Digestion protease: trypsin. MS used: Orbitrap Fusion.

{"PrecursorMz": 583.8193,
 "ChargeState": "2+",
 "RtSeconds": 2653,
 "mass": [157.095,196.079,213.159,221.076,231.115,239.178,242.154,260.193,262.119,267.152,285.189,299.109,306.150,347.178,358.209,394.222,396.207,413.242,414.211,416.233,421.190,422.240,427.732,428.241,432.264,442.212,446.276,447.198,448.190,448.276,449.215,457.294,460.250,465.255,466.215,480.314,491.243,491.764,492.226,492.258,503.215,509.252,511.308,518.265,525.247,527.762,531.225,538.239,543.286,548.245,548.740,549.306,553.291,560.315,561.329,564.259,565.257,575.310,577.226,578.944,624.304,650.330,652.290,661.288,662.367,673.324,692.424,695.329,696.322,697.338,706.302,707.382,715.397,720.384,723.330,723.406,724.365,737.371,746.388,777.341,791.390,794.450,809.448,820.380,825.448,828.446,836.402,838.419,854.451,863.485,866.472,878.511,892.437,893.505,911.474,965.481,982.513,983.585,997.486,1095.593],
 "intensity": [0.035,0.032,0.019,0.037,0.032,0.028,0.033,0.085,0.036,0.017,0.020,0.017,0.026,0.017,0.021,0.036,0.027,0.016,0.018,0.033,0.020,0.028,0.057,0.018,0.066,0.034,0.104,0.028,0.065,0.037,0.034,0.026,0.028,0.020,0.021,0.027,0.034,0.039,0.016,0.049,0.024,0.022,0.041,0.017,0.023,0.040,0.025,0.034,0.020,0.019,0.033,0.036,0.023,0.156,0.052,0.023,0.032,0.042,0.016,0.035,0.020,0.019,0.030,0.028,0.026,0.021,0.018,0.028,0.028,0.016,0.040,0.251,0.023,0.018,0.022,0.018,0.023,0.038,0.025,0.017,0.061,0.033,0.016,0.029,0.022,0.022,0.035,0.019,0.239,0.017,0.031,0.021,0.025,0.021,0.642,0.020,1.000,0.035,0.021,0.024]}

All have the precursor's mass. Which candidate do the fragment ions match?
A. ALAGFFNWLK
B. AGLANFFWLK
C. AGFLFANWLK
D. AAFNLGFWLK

Candidate A: ALAGFFNWLK.

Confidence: very strong, 99%
Fragment ions: y8 (982.513) | y7 (911.474) | y5 (707.382) | y6 (854.451) | y4 (560.315) | y3 (446.276) | y2 (260.193) | y6++ (427.732) | precursor-NH3++ (575.310) | y8++ (491.764) | FN internal (262.119) | b5 (460.250) | y9 (1095.593) | y4-NH3 (543.286) | y8-NH3 (965.481) | NWL internal (414.211)